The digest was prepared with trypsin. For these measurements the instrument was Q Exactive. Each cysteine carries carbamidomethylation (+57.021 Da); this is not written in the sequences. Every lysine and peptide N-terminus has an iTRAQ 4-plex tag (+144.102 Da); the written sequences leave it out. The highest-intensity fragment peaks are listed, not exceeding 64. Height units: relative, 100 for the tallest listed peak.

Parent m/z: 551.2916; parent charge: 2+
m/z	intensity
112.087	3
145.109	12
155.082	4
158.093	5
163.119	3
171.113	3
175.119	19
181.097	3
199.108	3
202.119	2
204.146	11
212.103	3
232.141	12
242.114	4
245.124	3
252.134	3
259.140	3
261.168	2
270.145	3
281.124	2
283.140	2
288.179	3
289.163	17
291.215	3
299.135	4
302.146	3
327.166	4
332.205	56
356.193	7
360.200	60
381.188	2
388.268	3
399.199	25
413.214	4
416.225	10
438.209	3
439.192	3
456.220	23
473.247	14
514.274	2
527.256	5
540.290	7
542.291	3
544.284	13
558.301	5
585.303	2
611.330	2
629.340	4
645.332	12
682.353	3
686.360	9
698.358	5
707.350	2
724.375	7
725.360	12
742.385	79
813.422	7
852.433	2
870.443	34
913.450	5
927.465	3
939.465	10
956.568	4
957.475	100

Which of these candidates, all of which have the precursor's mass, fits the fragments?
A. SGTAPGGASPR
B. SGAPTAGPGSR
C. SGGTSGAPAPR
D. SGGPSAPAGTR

It is B, SGAPTAGPGSR.

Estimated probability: 0.99
Fragment ions: imm(R-17) = 112.087; tag ion = 145.109; internal GP = 155.082; y1-17 = 158.093; internal PT-28 = 171.113; y1 = 175.119; internal PT-18 = 181.097; internal PT = 199.108; a1 = 204.146; internal GPG = 212.103; b1 = 232.141; internal PGS = 242.114; y2-17 = 245.124; internal APT-18 = 252.134; a2 = 261.168; internal APT = 270.145; internal AGPG = 283.140; b2 = 289.163; internal GPGS = 299.135; y3-17 = 302.146; internal GAPT = 327.166; a3 = 332.205; b3 = 360.200; y4-17 = 399.199; y4 = 416.225; y5-17 = 456.220; y5 = 473.247; y6-17 = 527.256; b5-18 = 540.290; parent-18^2+ = 542.291; y6 = 544.284; b5 = 558.301; b6-18 = 611.330; b6 = 629.340; y7 = 645.332; b7 = 686.360; y8-18 = 724.375; y8-17 = 725.360; y8 = 742.385; y9 = 813.422; y10-18 = 852.433; y10 = 870.443; b10 = 927.465